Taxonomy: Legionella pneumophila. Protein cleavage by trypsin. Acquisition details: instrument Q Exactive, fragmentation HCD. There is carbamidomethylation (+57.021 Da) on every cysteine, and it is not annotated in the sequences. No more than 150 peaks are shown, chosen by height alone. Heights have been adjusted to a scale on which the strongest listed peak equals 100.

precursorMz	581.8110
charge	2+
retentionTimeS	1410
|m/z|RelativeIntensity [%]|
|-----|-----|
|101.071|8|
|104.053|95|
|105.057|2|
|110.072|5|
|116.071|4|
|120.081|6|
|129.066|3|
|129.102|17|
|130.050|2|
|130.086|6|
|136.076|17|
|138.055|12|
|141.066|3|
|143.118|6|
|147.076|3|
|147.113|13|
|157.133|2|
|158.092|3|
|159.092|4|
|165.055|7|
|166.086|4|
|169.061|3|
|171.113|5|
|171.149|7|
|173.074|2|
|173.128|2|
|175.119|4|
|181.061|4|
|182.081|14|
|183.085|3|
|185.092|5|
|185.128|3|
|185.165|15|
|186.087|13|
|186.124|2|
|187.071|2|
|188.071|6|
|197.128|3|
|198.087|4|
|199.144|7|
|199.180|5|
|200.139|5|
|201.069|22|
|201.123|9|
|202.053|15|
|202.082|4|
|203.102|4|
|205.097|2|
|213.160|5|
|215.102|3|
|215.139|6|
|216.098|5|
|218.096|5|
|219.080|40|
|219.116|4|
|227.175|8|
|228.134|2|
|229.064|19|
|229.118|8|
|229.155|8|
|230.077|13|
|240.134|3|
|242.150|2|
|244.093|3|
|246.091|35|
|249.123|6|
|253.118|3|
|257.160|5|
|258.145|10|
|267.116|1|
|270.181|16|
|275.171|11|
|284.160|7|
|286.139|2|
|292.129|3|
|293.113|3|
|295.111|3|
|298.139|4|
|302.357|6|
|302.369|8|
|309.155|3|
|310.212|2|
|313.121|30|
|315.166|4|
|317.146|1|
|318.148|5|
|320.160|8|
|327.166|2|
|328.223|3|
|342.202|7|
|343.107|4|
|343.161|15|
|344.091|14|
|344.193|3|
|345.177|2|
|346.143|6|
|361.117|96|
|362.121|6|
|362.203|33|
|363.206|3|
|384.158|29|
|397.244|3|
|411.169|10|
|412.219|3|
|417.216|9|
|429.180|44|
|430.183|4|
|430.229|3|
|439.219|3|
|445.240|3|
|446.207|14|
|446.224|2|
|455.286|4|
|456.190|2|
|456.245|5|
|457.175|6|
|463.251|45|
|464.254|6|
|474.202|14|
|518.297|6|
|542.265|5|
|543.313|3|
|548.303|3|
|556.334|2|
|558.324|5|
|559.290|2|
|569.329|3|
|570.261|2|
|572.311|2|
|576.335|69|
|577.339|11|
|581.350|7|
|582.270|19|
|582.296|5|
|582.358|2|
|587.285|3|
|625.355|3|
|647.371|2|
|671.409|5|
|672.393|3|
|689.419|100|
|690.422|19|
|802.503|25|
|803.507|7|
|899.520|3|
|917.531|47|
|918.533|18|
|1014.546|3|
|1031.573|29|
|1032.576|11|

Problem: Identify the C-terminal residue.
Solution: Lysine (K).

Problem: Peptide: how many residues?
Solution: A total of 10 residues.

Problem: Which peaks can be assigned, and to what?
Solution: 147.113 is y(1), 275.171 is y(2), 362.203 is y(3), 463.251 is y(4), 576.335 is y(5), 689.419 is y(6), 802.503 is y(7), 917.531 is y(8), 1031.573 is y(9), 246.091 is b(2), 361.117 is b(3), 474.202 is b(4), 587.285 is b(5), 129.102 is y(1)-18, 130.086 is y(1)-17, 257.160 is y(2)-18, 258.145 is y(2)-17, 344.193 is y(3)-18, 345.177 is y(3)-17, 445.240 is y(4)-18, 446.224 is y(4)-17, 558.324 is y(5)-18, 671.409 is y(6)-18, 672.393 is y(6)-17, 899.520 is y(8)-18, 1014.546 is y(9)-17, 229.064 is b(2)-17, 343.107 is b(3)-18, 344.091 is b(3)-17, 456.190 is b(4)-18, 457.175 is b(4)-17, 570.261 is b(5)-17, 218.096 is a(2), 446.207 is a(4), 559.290 is a(5), 197.128 is internal-LT-18, 198.087 is internal-SQ-18, 199.180 is internal-II-28, 201.123 is internal-DI-28, 202.082 is internal-ND-28, 215.139 is internal-LT, 216.098 is internal-SQ, 227.175 is internal-II, 229.118 is internal-DI, 230.077 is internal-ND, 310.212 is internal-ILT-18, 317.146 is internal-TSQ, 328.223 is internal-ILT, 342.202 is internal-DII, 343.161 is internal-NDI, 430.229 is internal-LTSQ, 455.286 is internal-DIIL, 456.245 is internal-NDII, 101.071 is immonium Q, 104.053 is immonium M, 105.057 is immonium M iso1, 362.121 is b(3) iso1, 363.206 is y(3) iso1, 464.254 is y(4) iso1, 577.339 is y(5) iso1, 690.422 is y(6) iso1, 803.507 is y(7) iso1, 918.533 is y(8) iso1, 1032.576 is y(9) iso1

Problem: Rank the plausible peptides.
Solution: MNDIILTSQK
Confidence in the match: 99%

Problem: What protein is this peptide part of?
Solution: Lipoprotein-releasing system ATP-binding protein LolD (lolD, Q5ZT78), residues 1 to 10.

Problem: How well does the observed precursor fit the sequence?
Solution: The expected m/z is 581.8105, making the error +0.9 ppm.